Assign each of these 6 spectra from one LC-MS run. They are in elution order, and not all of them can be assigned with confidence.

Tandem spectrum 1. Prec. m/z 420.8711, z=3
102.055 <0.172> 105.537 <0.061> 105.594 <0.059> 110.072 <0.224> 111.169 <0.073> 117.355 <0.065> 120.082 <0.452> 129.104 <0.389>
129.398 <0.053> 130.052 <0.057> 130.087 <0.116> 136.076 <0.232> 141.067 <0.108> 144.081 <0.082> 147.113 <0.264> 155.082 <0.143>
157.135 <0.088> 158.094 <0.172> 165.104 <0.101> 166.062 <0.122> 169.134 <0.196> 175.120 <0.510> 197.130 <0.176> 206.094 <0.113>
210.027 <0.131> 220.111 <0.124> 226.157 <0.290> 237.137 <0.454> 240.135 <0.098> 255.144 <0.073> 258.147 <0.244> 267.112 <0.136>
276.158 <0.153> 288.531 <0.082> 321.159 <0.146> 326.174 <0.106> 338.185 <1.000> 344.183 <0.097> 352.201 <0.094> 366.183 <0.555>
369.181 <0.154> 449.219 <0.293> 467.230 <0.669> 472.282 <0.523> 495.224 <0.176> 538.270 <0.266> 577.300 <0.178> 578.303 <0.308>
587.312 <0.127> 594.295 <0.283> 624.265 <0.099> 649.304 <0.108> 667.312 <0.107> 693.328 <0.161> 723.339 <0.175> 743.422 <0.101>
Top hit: VHELDEAEYR [near certain, 99%]
Modifications: none | Elemental formula: C54H81N15O20 | Calculated mass: 1259.5782 Da | Protein match: Proteasome activator complex subunit 1 (PSME1, Q06323) | Order taken from the database: V1-H2
Marked peaks: 175.120 [y1], 338.185 [y2], 467.230 [y3], 538.270 [y4], 667.312 [y5], 237.137 [b2], 366.183 [b3], 240.135 [b4(2+)], 594.295 [b5], 723.339 [b6], 158.094 [y1-17], 321.159 [y2-17], 449.219 [y3-18], 649.304 [y5-18], 267.112 [int HE], 495.224 [int HELD], 102.055 [imm. E], 110.072 [imm. H], 136.076 [imm. Y]

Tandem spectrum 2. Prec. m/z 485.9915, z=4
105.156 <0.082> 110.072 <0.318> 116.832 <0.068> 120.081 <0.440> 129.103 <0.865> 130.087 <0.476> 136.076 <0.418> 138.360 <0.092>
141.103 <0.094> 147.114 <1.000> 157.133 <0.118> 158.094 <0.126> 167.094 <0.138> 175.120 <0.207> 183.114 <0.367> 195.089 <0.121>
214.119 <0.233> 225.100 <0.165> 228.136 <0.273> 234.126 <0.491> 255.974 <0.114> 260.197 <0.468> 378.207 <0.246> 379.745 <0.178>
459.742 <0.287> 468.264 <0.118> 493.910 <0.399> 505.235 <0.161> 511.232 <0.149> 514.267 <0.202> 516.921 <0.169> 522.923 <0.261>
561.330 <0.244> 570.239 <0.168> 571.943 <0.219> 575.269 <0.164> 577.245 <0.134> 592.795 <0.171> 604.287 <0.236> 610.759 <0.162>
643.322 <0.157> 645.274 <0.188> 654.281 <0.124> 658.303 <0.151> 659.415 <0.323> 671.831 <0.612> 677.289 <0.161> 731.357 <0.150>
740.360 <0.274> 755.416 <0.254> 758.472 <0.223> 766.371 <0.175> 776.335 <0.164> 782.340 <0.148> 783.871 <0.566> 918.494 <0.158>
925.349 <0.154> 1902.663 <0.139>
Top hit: LNFSHGTHEYH[+57.0215]AETIK [likely, 75%] / another sequence or form [long shot, 25%]
Marked peaks: 147.114 [y1], 260.197 [y2], 561.330 [y5], 755.416 [y6], 378.207 [y6(2+)], 459.742 [y7(2+)], 592.795 [y9(2+)], 643.322 [y10(2+)], 671.831 [y11(2+)], 740.360 [y12(2+)], 493.910 [y12(3+)], 783.871 [y13(2+)], 522.923 [y13(3+)], 571.943 [y14(3+)], 228.136 [b2], 129.103 [y1-18], 130.087 [y1-17], 731.357 [y12-18(2+)], 782.340 [b13-17(2+)], 167.094 [int HG-28], 195.089 [int HG], 225.100 [int SH], 110.072 [imm. H], 120.081 [imm. F], 136.076 [imm. Y]

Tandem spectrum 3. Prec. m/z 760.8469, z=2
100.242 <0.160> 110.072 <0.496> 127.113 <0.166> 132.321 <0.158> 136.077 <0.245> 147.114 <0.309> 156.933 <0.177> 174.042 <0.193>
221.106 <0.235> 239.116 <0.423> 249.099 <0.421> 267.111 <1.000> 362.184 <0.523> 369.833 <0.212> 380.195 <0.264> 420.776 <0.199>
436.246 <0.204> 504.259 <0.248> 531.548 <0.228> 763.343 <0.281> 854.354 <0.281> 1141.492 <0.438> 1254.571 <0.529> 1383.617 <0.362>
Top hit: HELQ[+0.9840]ANC[+57.0215]YEEVK [likely, 75%] / HELQAN[+0.9840]C[+57.0215]YEEVK [long shot, 20%]
Protein match: Cofilin-1 (CFL1, P23528)
Marked peaks for the first candidate: 147.114 [y1], 1141.492 [y9], 1254.571 [y10], 1383.617 [y11], 267.111 [b2], 380.195 [b3], 854.354 [b7], 249.099 [b2-18], 362.184 [b3-18], 239.116 [a2], 110.072 [imm. H], 136.077 [imm. Y]

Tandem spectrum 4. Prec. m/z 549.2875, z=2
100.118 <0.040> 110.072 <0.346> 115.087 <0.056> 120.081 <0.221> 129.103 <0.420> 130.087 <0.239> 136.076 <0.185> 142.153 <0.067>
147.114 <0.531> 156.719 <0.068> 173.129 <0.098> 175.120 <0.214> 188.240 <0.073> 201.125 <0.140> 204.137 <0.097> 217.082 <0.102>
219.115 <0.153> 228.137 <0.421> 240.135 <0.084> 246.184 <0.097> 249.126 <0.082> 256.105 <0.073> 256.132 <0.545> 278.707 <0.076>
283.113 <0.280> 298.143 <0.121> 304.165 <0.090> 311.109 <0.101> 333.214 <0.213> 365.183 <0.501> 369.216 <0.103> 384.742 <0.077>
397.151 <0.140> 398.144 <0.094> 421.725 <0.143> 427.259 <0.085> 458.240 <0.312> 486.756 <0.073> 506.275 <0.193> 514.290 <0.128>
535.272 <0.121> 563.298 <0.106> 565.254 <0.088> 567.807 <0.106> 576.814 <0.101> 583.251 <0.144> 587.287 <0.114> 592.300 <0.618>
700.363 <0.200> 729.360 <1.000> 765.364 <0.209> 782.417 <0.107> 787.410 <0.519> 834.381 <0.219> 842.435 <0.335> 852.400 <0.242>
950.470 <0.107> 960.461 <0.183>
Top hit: [+27.9949]-NIIHGSDSVK [very likely, 90%]
Modifications: formylation on the N-terminus | Elemental formula: C46H76N14O17 | Calculated mass: 1096.5513 Da | Order taken from the database: N1-I2, S6-D7
Marked peaks: 147.114 [y1], 246.184 [y2], 333.214 [y3], 535.272 [y5], 592.300 [y6], 729.360 [y7], 365.183 [y7(2+)], 842.435 [y8], 421.725 [y8(2+)], 256.132 [b2], 369.216 [b3], 506.275 [b4], 563.298 [b5], 765.364 [b7], 852.400 [b8], 129.103 [y1-18], 130.087 [y1-17], 834.381 [b8-18], 228.137 [a2], 397.151 [int HGSD], 110.072 [imm. H]

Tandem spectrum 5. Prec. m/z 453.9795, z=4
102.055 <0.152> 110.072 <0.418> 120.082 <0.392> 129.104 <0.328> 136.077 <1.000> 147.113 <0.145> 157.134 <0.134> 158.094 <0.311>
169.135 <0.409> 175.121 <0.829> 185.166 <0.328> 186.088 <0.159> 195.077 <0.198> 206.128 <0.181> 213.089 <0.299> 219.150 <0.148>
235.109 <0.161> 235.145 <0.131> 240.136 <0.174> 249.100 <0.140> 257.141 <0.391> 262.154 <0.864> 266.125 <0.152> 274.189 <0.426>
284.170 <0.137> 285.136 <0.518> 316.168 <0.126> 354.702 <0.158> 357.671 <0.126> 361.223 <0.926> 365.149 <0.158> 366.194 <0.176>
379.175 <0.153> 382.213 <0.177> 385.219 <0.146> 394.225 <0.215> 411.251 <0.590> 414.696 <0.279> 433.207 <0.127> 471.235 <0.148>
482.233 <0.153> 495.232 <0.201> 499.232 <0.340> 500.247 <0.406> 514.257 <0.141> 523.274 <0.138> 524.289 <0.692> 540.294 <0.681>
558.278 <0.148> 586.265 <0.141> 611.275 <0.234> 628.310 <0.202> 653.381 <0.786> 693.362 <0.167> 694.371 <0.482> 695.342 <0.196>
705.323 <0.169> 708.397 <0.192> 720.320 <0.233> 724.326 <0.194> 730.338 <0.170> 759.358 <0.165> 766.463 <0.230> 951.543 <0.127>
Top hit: NPVHN[+0.9840]GHALLMQDTHK [toss-up, 45%] / N[+0.9840]PVHNGHALLMQDTHK [toss-up, 40%]
Protein match: Bifunctional 3'-phosphoadenosine 5'-phosphosulfate synthase 1 (PAPSS1, O43252)
Marked peaks for the first candidate: 147.113 [y1], 284.170 [y2], 385.219 [y3], 500.247 [y4], 628.310 [y5], 759.358 [y6], 379.175 [b7(2+)], 414.696 [b8(2+)], 471.235 [b9(2+)], 129.104 [y1-18], 482.233 [y4-18], 611.275 [y5-17], 195.077 [b2-17], 110.072 [imm. H]

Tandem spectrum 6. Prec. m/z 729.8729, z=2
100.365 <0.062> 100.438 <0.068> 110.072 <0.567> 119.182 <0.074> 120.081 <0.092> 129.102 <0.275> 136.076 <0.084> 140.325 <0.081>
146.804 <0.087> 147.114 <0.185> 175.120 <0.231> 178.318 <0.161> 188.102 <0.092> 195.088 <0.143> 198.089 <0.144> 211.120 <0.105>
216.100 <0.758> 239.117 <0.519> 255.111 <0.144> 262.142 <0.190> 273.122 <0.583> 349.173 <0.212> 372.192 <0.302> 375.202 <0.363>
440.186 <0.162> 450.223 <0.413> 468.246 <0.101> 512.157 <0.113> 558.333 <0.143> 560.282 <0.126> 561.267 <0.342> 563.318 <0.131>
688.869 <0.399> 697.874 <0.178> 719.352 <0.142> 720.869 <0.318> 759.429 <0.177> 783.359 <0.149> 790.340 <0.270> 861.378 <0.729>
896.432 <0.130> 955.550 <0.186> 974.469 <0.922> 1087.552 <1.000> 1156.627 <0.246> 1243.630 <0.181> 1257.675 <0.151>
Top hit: NTGVILANDAN[+0.9840]AER [very likely, 90%] / NTGVILAN[+0.9840]DANAER [long shot, 5%]
Modifications: deamidation on N11 | Elemental formula: C59H99N19O24 | Calculated mass: 1457.7110 Da | Protein match: 28S rRNA (cytosine(4447)-C(5))-methyltransferase (NOP2, P46087) | Order taken from the database: N1-T2, N8-D9, A10-N11, A12-E13
Marked peaks for the first candidate: 175.120 [y1], 375.202 [y3], 561.267 [y5], 790.340 [y7], 861.378 [y8], 974.469 [y9], 1087.552 [y10], 1243.630 [y12], 216.100 [b2], 273.122 [b3], 372.192 [b4], 198.089 [b2-18], 255.111 [b3-18], 468.246 [b5-17], 188.102 [a2], 720.869 [precursor-18(2+)]

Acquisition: Biological source: Homo sapiens. RKO lysates incubated with GAP or DMSO (DARTS), SDS-PAGE, in-gel reduction, alkylation and trypsin digestion; nanoLC C18 30-min gradient, data-dependent MS/MS on Orbitrap, label-free. Experimental condition: strain: RKO; material: cell lysate; health: colorectal cancer; treatment: vehicle (DMSO). Digestion protease: trypsin. Fragment spectra were generated by HCD and measured on Orbitrap Fusion Lumos.